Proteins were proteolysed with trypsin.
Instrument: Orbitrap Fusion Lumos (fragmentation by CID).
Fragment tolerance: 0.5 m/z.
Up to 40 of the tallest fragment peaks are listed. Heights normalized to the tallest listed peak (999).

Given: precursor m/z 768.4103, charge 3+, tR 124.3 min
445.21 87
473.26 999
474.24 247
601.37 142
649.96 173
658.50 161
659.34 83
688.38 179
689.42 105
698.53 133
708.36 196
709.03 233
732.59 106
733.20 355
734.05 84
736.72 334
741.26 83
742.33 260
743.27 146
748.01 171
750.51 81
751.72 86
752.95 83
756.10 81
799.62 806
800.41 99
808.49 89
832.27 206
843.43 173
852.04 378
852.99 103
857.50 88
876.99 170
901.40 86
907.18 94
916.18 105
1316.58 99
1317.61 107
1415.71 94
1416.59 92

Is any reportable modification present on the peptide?
Yes, namely a TMT 6/10/11-plex tag on the N-terminus and a TMT 6/10/11-plex tag on K17.

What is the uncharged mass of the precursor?
By the relation M = (m/z − 1.00728) × 3, M is 2302.209 Da.

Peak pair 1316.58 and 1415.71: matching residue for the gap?
The match is valine (V): gap 99.13, residue mass 99.07.

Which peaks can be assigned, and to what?
473.26 -> y2, 601.37 -> y3, 649.96 -> b10-H2O(2+), 688.38 -> y4, 689.42 -> y4 M+1, 708.36 -> b11(2+), 751.72 -> b12(2+), 799.62 -> b13-H2O(2+), 808.49 -> b13(2+), 852.04 -> b14(2+), 901.40 -> b6, 916.18 -> b15(2+), 1316.58 -> b10, 1415.71 -> b11, 1416.59 -> b11 M+1

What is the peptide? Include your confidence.
1. [+229.1629]-DEAINEDNSVVSLSQPK[+229.1629] | 0.99

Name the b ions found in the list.
b6, b10, b11, b12, b13, b14 and b15.

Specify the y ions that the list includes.
y2, y3 and y4.

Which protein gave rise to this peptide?
Transitional endoplasmic reticulum ATPase (Vcp, Q01853), residues 29 to 45.

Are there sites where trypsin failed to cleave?
Missed sites: 0.